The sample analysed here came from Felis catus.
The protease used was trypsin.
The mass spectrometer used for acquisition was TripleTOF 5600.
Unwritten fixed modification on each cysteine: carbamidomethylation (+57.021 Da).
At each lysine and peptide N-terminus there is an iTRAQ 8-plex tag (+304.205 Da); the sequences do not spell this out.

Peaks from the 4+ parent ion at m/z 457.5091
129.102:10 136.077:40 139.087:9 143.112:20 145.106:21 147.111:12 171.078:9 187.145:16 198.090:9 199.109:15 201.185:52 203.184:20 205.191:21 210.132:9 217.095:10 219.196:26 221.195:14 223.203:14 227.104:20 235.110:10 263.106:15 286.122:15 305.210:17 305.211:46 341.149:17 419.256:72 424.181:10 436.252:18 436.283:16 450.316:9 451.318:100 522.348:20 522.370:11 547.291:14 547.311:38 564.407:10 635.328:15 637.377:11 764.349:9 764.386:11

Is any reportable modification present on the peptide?
No.

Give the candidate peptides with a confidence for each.
NTDEPMGITLK - confident, 99%

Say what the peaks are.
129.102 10 unknown
136.077 40 unknown
139.087 9 unknown
143.112 20 unknown
145.106 21 unknown
147.111 12 unknown
171.078 9 unknown
187.145 16 unknown
198.090 9 unknown
199.109 15 unknown
201.185 52 unknown
203.184 20 unknown
205.191 21 unknown
210.132 9 unknown
217.095 10 unknown
219.196 26 unknown
221.195 14 unknown
223.203 14 unknown
227.104 20 unknown
235.110 10 unknown
263.106 15 unknown
286.122 15 internal-PMG
305.210 17 unknown
305.211 46 cleaved tag
341.149 17 unknown
419.256 72 b1
424.181 10 unknown
436.252 18 unknown
436.283 16 unknown
450.316 9 unknown
451.318 100 y1
522.348 20 unknown
522.370 11 unknown
547.291 14 unknown
547.311 38 unknown
564.407 10 y2
635.328 15 b3
637.377 11 unknown
764.349 9 unknown
764.386 11 b4

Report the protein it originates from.
Calcium/calmodulin dependent serine protein kinase (CASK, A0ABI7VTE8), residues 496 to 506.

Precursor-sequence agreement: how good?
The expected m/z is 457.5090, making the error +0.2 ppm.